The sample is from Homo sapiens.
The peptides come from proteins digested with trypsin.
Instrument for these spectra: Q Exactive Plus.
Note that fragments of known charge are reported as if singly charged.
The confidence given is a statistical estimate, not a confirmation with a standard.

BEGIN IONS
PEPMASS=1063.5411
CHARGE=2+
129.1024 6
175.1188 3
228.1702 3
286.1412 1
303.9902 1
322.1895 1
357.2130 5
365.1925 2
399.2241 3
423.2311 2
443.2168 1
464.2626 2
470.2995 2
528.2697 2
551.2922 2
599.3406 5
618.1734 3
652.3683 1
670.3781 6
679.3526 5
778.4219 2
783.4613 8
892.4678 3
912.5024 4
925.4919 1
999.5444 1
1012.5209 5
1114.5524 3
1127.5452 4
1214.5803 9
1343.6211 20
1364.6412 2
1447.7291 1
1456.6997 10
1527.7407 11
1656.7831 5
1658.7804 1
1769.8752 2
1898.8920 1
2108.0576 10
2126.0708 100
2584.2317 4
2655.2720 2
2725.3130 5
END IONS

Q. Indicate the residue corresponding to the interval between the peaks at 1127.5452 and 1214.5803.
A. Difference 87.0351, in line with serine (S) (residue mass 87.0320).

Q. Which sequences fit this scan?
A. VKEIEAIESDSFVQQTFR
Estimated probability: 99%

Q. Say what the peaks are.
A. y1 = 175.1188 | b2 = 228.1702 | y2 = 322.1895 | b3 = 357.2130 | y3 = 423.2311 | internal-EIEA = 443.2168 | b4 = 470.2995 | y4 = 551.2922 | b5 = 599.3406 | b6-H2O = 652.3683 | b6 = 670.3781 | y5 = 679.3526 | y6 = 778.4219 | b7 = 783.4613 | b8 = 912.5024 | y7 = 925.4919 | b9 = 999.5444 | y8 = 1012.5209 | b10 = 1114.5524 | y9 = 1127.5452 | y10 = 1214.5803 | y11 = 1343.6211 | b13 = 1447.7291 | y12 = 1456.6997 | y13 = 1527.7407 | y14 = 1656.7831 | y15 = 1769.8752 | y16 = 1898.8920 | p = 2126.0708